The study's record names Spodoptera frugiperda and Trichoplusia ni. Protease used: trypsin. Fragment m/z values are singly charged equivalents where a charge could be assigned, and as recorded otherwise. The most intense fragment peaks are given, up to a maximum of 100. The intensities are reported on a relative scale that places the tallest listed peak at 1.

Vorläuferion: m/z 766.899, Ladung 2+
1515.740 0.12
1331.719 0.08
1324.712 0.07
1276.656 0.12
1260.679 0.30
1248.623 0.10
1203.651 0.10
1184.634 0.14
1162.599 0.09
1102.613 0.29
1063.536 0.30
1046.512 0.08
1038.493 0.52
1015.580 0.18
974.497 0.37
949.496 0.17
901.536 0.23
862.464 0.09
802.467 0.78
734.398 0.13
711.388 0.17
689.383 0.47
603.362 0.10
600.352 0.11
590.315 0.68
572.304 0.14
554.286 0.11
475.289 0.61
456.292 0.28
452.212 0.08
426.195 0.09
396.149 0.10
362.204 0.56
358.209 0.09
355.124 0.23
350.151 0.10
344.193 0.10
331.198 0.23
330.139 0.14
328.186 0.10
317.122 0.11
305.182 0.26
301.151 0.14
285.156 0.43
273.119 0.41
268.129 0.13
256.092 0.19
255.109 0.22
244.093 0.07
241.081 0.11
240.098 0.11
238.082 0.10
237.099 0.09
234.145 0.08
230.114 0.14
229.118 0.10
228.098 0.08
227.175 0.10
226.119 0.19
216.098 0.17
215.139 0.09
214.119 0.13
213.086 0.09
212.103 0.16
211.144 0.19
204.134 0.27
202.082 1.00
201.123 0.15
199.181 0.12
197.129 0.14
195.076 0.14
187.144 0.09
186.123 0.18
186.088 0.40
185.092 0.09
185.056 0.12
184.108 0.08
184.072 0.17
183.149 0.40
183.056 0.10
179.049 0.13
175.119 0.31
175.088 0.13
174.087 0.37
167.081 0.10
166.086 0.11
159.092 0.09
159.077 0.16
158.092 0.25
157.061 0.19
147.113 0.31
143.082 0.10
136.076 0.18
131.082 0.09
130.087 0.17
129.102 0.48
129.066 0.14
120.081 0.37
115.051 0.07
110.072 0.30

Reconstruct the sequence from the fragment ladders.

Taking the precursor at m/z 766.899 with its charge of 2+, we get a neutral mass of 1531.783 Da.

y series, read from the C-terminus, beginning at water plus a proton (19.018):
y1 147.113: +128.095 = K
y2 204.134: +57.021 = G
y3 305.182: +101.048 = T
y4 362.204: +57.022 = G
y5 475.289: +113.085 = L/I
y6 590.315: +115.026 = D
y7 689.383: +99.068 = V
y8 802.467: +113.084 = L/I
y9 901.536: +99.069 = V
y10 1015.580: +114.044 = N
y11 1102.613: +87.033 = S
y12 1203.651: +101.038 = T
y13 1260.679: +57.028 = G
y14 1331.719: +71.040 = A
Going from the last y ion to the whole peptide (MH+): 201.07 = possibly N + S

b series | from N-terminus | start H+ (1.007):
b2 202.082: +201.075 = possibly N + S
b3 273.119: +71.037 = A
b4 330.139: +57.020 = G

Partial sequence: [gap 201.075]AGTSNVLVDLGTGK. Any L could be I.

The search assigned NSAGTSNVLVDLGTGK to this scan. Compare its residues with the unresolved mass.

201.075 = NS (calculated 201.075)
Its calculated mass is 1531.784 Da, and the precursor gives 1531.783.

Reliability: 99%
Peak assignments: 129.066 internal AG, 129.102 y1-H2O, 130.087 y1-NH3, 131.082 internal SA-CO, 147.113 y1, 159.077 internal SA, 174.087 a2, 175.088 a2 isotope, 184.072 b2-H2O, 185.056 b2-NH3, 186.123 y2-H2O, 201.123 internal DL-CO, 202.082 b2, 204.134 y2, 212.103 internal AGT-H2O, 214.119 internal NV, 216.098 internal SAG, 229.118 internal DL, 230.114 internal AGT, 255.109 b3-H2O, 256.092 b3-NH3, 273.119 b3, 301.151 internal SNV, 305.182 y3, 328.186 internal LVD, 330.139 b4, 344.193 y4-H2O, 362.204 y4, 475.289 y5, 572.304 y6-H2O, 590.315 y6, 689.383 y7, 802.467 y8, 901.536 y9, 1015.580 y10, 1102.613 y11, 1203.651 y12, 1260.679 y13, 1331.719 y14